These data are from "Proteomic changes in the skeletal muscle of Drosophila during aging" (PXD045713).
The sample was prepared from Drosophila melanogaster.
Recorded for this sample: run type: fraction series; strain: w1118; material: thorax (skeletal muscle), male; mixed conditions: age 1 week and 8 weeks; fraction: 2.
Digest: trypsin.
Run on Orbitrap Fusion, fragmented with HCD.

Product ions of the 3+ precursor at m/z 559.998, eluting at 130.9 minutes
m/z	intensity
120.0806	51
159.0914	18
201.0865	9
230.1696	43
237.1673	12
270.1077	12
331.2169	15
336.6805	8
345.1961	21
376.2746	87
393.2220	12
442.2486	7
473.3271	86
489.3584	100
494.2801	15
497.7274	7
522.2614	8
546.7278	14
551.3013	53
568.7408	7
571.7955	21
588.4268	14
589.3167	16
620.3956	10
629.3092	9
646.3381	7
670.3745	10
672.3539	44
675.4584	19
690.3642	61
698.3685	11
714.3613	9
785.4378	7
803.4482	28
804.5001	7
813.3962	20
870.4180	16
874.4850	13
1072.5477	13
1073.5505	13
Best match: [+229.1629]-DPFTIAESVLK[+229.1629]
Est. probability: 99%
Other possibilities: none
PTMs: a TMT 6/10/11-plex tag on the N-terminus and a TMT 6/10/11-plex tag on K11
Cleavages seen: 10 of 10
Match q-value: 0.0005
Organism: Drosophila melanogaster
What each peak is: 376.2746 is y1 +K[+229.1629], 489.3584 is y2 +L, 588.4268 is y3 +V, 675.4584 is y4 +S, 804.5001 is y5 +E, 345.1961 is b1 +[+229.1629]-D, 442.2486 is b2 +P, 589.3167 is b3 +F, 690.3642 is b4 +T, 803.4482 is b5 +I, 874.4850 is b6 +A, 672.3539 is b4-H2O, 785.4378 is b5-H2O, 1072.5477 is b8-H2O, 201.0865 is int(AE), 120.0806 is F immonium, 230.1696 is cleaved tag, 1073.5505 is b8-H2O iso1